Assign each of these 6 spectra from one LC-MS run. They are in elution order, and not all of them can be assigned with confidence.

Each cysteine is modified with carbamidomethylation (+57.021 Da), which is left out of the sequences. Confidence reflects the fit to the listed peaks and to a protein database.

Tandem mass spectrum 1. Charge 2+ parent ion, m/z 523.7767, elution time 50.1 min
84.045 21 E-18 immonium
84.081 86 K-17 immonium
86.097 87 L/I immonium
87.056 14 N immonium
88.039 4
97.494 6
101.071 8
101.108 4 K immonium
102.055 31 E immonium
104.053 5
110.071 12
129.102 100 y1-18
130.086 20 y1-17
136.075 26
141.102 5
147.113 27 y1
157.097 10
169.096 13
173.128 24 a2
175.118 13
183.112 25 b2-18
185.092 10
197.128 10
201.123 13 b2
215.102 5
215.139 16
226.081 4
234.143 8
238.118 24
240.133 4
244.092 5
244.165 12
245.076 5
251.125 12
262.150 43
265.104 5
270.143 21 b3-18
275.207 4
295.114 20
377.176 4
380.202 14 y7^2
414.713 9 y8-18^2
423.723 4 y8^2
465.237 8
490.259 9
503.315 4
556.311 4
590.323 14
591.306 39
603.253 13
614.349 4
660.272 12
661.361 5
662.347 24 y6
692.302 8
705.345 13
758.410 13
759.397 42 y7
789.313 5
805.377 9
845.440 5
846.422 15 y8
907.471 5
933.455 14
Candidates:
1. SLSPSKGENK: 70%

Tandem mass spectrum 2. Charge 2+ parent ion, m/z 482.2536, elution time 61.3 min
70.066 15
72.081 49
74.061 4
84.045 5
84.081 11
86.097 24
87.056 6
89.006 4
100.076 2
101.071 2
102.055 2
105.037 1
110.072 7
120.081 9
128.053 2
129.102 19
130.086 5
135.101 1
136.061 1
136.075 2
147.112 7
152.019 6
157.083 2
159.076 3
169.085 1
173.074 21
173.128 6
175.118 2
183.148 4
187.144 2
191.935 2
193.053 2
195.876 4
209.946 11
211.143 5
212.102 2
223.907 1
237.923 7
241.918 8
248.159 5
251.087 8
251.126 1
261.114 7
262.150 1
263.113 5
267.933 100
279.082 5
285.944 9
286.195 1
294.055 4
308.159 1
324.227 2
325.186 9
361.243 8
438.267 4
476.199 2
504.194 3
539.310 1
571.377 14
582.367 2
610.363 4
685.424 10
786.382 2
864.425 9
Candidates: no reliable match

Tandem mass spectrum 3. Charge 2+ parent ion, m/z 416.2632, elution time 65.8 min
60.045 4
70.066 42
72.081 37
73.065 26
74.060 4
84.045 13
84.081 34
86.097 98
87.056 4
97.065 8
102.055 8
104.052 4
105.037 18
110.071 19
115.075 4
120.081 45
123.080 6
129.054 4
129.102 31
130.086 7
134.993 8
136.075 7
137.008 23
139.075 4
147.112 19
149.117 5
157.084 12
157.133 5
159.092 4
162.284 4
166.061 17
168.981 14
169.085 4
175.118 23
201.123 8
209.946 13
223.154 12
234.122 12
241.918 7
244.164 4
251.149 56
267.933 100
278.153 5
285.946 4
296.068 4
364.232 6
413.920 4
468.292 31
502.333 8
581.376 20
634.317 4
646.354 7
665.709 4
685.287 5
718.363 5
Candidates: not identified

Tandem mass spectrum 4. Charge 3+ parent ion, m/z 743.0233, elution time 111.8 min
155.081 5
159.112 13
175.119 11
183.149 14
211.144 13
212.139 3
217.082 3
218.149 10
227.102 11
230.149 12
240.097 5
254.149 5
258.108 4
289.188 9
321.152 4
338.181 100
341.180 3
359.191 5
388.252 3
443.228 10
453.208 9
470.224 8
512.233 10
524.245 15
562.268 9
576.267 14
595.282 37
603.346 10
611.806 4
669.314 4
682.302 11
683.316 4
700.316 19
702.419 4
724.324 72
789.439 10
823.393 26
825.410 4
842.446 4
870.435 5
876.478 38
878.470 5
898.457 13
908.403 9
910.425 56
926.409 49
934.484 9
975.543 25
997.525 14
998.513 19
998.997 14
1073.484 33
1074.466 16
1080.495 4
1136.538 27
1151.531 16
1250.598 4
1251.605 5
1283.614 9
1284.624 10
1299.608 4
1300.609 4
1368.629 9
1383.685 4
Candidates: none found

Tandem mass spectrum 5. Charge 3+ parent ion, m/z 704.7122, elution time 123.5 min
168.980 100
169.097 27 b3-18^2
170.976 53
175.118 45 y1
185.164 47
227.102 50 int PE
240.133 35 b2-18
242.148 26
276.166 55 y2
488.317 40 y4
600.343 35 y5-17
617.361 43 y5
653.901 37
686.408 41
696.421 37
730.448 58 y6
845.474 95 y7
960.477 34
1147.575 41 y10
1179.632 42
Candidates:
1. EKPAPELSLSSQDLELVTR: 90%
Residues the ladder does not order: E1-L9, S10-Q12, L16-V17

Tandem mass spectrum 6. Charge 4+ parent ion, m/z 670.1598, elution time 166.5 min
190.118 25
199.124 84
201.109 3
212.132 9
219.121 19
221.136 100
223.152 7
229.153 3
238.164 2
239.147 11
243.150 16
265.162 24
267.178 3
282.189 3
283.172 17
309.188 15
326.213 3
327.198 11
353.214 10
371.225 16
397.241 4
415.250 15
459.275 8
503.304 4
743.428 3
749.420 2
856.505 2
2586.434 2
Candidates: none found

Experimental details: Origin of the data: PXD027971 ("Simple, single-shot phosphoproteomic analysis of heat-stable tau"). The study's record names Macaca mulatta and Rattus norvegicus. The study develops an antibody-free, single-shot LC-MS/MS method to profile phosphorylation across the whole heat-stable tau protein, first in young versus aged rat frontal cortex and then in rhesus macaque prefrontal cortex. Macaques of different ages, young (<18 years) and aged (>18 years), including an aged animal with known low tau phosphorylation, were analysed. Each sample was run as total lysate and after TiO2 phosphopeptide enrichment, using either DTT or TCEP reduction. The sample: material: dorsolateral prefrontal cortex; time: 7 years of age; age group: young; extract: heat-stable fraction, total lysate (unenriched). Enzyme: trypsin. The instrument was Q Exactive.